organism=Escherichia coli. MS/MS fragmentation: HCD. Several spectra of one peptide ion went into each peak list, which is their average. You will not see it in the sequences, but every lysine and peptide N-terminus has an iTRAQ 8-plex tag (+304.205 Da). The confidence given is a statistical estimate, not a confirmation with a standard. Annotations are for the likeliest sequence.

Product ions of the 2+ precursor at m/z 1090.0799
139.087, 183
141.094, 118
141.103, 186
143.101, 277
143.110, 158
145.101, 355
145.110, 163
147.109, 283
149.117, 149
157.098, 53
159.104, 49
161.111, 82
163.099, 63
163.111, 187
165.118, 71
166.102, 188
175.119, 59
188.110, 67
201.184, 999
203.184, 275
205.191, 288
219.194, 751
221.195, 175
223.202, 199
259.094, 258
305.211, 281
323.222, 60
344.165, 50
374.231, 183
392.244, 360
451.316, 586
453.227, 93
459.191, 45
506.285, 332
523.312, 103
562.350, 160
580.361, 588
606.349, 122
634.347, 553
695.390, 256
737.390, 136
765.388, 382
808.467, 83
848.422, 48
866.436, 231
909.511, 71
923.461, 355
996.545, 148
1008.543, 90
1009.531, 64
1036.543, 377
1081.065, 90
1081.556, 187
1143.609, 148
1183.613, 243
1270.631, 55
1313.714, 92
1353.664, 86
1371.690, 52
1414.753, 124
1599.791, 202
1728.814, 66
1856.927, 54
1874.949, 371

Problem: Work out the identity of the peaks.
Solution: 451.316 (y1 +K), 580.361 (y2 +E), 695.390 (y3 +D), 808.467 (y4 +I), 909.511 (y5 +T), 996.545 (y6 +S), 1143.609 (y7 +F), 1313.714 (y9 +GL), 1414.753 (y10 +T), 392.244 (b1 +S), 506.285 (b2 +N), 634.347 (b3 +Q), 765.388 (b4 +M), 866.436 (b5 +T), 923.461 (b6 +G), 1036.543 (b7 +L), 1183.613 (b8 +F), 1270.631 (b9 +S), 1371.690 (b10 +T), 1599.791 (b12 +ID), 1728.814 (b13 +E), 562.350 (y2-H2O), 848.422 (b5-H2O), 1353.664 (b10-H2O), 606.349 (a3), 737.390 (a4), 1008.543 (a7), 1081.065 (precursor-H2O 2+), 1081.556 (precursor-NH3 2+), 305.211 (tag ion), 1009.531 (a7 13C)

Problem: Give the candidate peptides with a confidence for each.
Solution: SNQMTGLFSTIDEK (0.99)

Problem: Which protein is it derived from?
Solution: Inhibitor of vertebrate lysozyme (ivy, P0AD59), residues 103 to 116.

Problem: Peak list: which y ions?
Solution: y1, y2, y3, y4, y5, y6, y7, y9 and y10.

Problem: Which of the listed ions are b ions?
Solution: b1, b2, b3, b4, b5, b6, b7, b8, b9, b10, b12 and b13.

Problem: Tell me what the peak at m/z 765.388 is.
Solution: The ion b4 accounts for m/z 765.388: the first 4 residues (SNQM), charge 1+.